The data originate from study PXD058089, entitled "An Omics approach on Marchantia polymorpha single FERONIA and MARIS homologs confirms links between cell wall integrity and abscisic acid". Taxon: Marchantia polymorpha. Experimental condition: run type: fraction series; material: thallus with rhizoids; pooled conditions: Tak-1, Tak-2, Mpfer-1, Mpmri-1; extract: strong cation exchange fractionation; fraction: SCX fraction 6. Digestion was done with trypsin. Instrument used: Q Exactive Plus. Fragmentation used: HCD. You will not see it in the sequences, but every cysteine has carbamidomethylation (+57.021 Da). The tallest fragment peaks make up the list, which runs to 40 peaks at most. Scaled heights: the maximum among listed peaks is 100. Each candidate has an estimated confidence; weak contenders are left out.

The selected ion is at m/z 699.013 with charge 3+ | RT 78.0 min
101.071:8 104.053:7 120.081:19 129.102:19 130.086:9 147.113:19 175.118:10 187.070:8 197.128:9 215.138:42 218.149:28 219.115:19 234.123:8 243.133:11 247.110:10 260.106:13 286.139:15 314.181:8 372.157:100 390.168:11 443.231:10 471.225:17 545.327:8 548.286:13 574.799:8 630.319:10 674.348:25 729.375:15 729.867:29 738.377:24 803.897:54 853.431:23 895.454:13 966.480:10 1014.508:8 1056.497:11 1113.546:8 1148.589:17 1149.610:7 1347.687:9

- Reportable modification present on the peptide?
  Yes, the peptide is modified: oxidation on M3.

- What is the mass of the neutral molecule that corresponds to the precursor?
  2094.017 Da. Working: subtract the proton mass 1.00728 from the m/z, then multiply by 3.

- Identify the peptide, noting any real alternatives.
  EIM[+15.9949]VMQAQSCDLKDLVAK [99%]

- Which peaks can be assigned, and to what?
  [(101.071, "Imm-Q"), (104.053, "Imm-M"), (129.102, "y1-H2O"), (130.086, "y1-NH3"), (147.113, "y1"), (215.138, "a2"), (218.149, "y2"), (219.115, "int(M[+15.9949]V-CO)"), (243.133, "b2"), (247.110, "int(M[+15.9949]V)"), (260.106, "int(MQ)"), (372.157, "b3-H2O"), (390.168, "b3"), (471.225, "b4-H2O"), (545.327, "y5"), (574.799, "y10^2+"), (630.319, "y11-NH3^2+"), (674.348, "y12^2+"), (729.375, "y13-H2O^2+"), (729.867, "y13-NH3^2+"), (738.377, "y13^2+"), (803.897, "y14^2+"), (853.431, "y15^2+"), (1148.589, "y10"), (1347.687, "y12")]